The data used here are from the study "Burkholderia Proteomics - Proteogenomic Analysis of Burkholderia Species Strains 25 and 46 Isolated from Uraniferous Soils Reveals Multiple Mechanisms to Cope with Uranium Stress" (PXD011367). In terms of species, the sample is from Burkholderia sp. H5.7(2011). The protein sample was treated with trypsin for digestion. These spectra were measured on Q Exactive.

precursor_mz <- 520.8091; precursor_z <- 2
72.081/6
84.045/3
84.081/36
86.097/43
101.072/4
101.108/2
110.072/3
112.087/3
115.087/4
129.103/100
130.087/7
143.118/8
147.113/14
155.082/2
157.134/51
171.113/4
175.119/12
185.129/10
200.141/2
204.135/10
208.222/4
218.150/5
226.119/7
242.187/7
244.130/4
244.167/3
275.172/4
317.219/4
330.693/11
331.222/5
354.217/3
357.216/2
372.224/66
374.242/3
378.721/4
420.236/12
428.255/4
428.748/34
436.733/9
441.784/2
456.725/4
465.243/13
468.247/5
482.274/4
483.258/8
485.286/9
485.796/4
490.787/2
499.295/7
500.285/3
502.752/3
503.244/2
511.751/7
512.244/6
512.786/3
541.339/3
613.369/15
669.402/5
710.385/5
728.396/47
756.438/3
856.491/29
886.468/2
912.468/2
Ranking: {"ALKDLQPGAK": 0.50, "ALKDLPQGAK": 0.25}
Fragment ions for the leading candidate: 84.045 immonium Q-NH3 | 84.081 immonium K-NH3 | 86.097 immonium L/I | 101.072 immonium Q | 101.108 immonium K | 129.103 y1-H2O | 130.087 y1-NH3 | 147.113 y1 | 155.082 PG internal | 157.134 a2 | 185.129 b2 | 200.141 y2-H2O | 218.150 y2 | 226.119 QP internal | 242.187 LK internal | 244.130 KD internal | 275.172 y3 | 354.217 y4-H2O | 357.216 LKD internal | 372.224 y4 | 420.236 y8-NH3(2+) | 428.255 b4 | 428.748 y8(2+) | 483.258 y5-NH3 | 485.286 y9(2+) | 500.285 y5 | 541.339 b5 | 613.369 y6 | 669.402 b6 | 710.385 y7-H2O | 728.396 y7 | 856.491 y8